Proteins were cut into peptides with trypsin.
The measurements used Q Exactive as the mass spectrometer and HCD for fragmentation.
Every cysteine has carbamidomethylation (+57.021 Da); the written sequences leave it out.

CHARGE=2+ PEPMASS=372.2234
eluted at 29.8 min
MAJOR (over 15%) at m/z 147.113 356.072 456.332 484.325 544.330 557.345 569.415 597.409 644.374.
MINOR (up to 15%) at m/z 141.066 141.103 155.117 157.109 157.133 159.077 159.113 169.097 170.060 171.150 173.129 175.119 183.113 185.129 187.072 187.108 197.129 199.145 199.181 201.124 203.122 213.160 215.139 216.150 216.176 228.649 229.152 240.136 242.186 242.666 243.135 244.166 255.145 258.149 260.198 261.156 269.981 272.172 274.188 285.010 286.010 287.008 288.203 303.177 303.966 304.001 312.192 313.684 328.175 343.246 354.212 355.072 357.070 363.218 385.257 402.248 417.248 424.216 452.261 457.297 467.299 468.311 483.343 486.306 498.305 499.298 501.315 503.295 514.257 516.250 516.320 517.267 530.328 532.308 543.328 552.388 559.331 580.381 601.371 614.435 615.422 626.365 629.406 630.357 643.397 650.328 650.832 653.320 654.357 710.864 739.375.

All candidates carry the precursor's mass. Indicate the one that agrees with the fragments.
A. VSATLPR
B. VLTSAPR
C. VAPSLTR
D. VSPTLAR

The peptide is VSATLPR (A).

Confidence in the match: 0.99
Peak labels:
  175.12 y_1
  272.17 y_2
  385.26 y_3
  486.31 y_4
  557.35 y_5
  644.37 y_6
  187.11 b_2
  258.15 b_3
  157.11 y_1-H2O
  255.15 y_2-NH3
  626.37 y_6-H2O
  313.68 y_6-H2O^2
  169.10 b_2-H2O
  240.14 b_3-H2O
  159.11 a_2
  363.22 p-H2O^2